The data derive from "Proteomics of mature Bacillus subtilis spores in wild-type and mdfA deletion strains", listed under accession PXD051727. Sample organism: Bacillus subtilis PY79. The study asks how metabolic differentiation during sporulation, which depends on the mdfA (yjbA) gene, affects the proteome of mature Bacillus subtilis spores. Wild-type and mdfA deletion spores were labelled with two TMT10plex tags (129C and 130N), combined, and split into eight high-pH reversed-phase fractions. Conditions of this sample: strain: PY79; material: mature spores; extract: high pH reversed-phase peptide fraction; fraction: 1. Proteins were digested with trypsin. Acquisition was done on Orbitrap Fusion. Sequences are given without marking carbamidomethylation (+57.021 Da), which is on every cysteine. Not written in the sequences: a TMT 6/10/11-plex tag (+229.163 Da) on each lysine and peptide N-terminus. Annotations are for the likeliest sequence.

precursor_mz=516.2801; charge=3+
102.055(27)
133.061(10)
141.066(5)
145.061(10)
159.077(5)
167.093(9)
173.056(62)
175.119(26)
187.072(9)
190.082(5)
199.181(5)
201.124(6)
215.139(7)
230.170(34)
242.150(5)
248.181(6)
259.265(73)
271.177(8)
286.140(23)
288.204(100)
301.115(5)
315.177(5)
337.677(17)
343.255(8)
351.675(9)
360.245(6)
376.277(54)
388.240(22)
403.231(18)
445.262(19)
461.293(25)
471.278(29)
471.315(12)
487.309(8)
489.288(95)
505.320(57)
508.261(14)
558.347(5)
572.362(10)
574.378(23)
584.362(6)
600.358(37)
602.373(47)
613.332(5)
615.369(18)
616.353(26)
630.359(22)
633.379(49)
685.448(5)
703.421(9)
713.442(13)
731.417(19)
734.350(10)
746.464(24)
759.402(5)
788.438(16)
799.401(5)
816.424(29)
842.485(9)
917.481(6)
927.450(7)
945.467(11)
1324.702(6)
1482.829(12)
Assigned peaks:
m/z 175.119: y1+ +R
m/z 288.204: y2+ +I
m/z 403.231: y3+ +D
m/z 630.359: y5+ +NI
m/z 759.402: y6+ +E
m/z 816.424: y7+ +G
m/z 945.467: y8+ +E
m/z 388.240: b2+ +GT
m/z 489.288: b3+ +T
m/z 602.373: b4+ +L
m/z 731.417: b5+ +E
m/z 788.438: b6+ +G
m/z 917.481: b7+ +E
m/z 271.177: y2-NH3+
m/z 613.332: y5-NH3+
m/z 799.401: y7-NH3+
m/z 927.450: y8-H2O+
m/z 471.278: b3-H2O+
m/z 584.362: b4-H2O+
m/z 360.245: a2+
m/z 461.293: a3+
m/z 574.378: a4+
m/z 703.421: a5+
m/z 301.115: int. GEN
m/z 102.055: Imm-E
m/z 230.170: intact tag
Peptide candidates:
#1 GTTLEGENIDIR | 99%
Elemental formula: C62[13C]4H112N17[15N]O24
Error: -1.1 ppm
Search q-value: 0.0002